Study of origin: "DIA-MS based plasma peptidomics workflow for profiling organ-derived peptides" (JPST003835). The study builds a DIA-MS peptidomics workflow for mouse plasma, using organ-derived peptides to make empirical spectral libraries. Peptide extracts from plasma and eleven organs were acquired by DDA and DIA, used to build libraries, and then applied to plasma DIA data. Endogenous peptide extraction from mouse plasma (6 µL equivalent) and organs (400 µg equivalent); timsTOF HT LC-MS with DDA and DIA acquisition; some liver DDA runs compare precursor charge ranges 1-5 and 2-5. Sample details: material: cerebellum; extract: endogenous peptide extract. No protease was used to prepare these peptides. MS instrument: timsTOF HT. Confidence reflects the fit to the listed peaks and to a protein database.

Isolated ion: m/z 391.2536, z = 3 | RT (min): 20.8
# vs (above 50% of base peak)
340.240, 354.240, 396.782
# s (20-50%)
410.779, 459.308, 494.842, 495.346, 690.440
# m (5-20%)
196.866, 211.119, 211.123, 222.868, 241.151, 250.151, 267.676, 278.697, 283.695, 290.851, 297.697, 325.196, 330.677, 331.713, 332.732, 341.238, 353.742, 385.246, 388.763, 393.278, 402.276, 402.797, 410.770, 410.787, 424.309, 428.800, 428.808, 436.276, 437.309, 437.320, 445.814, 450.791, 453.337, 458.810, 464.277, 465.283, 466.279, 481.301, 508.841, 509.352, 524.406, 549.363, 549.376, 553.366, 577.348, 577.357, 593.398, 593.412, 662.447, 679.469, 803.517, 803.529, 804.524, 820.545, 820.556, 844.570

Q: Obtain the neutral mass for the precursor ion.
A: From (m/z − 1.00728) × 3 we get 1170.739 Da.

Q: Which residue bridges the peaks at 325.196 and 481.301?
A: Gap: 156.105 | Match: arginine (R) | Residue mass: 156.101

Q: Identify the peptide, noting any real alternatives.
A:
- ARPRLLLPVH	99%

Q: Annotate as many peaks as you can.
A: 465.283 [y(4)+] | 325.196 [b(3)+] | 481.301 [b(4)+] | 241.151 [b(4)++] | 297.697 [b(5)++] | 354.240 [b(6)++] | 820.556 [b(7)+] | 410.779 [b(7)++] | 459.308 [b(8)++] | 508.841 [b(9)++] | 211.119 [b(2)-NH3+] | 464.277 [b(4)-NH3+] | 577.357 [b(5)-NH3+] | 690.440 [b(6)-NH3+] | 803.529 [b(7)-NH3+] | 450.791 [b(8)-NH3++] | 385.246 [parent-H2O+++] | 593.412 [int(PRLLL)]

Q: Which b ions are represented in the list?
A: b3, b4, b5, b6, b7, b8 and b9.

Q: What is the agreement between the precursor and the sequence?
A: Theory gives m/z 391.2523; the error is then +3.4 ppm.